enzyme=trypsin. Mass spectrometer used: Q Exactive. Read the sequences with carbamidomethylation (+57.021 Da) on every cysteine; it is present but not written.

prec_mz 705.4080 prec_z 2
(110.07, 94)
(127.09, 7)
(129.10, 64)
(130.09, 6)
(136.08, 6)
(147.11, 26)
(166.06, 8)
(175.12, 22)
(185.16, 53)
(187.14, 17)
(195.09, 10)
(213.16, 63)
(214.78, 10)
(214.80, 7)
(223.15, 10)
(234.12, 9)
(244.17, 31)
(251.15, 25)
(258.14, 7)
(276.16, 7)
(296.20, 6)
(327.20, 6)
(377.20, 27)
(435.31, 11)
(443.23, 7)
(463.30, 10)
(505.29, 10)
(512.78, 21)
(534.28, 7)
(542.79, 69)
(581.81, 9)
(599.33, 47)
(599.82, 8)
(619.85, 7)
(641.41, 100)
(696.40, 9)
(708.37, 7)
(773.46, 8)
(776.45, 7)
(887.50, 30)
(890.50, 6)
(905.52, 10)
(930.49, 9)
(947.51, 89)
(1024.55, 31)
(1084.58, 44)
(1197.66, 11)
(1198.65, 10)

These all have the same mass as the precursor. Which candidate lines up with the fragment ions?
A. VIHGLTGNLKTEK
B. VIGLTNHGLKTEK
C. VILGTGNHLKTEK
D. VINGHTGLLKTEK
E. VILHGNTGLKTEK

Which one? E, VILHGNTGLKTEK.

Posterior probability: 99%
Labelled peaks: {"imm H": 110.07, "y1-H2O": 129.10, "y1-NH3": 130.09, "y1": 147.11, "a2": 185.16, "HG internal": 195.09, "b2": 213.16, "LH-CO internal": 223.15, "LH internal": 251.15, "y2-H2O": 258.14, "y2": 276.16, "y3": 377.20, "a4": 435.31, "b4": 463.30, "y4": 505.29, "y10-NH3^2": 534.28, "y10^2": 542.79, "y11^2": 599.33, "p-H2O^2": 696.40, "y7": 776.45, "b9-H2O": 887.50, "y8": 890.50, "b9": 905.52, "y9-NH3": 930.49, "y9": 947.51, "y10": 1084.58, "y11": 1197.66}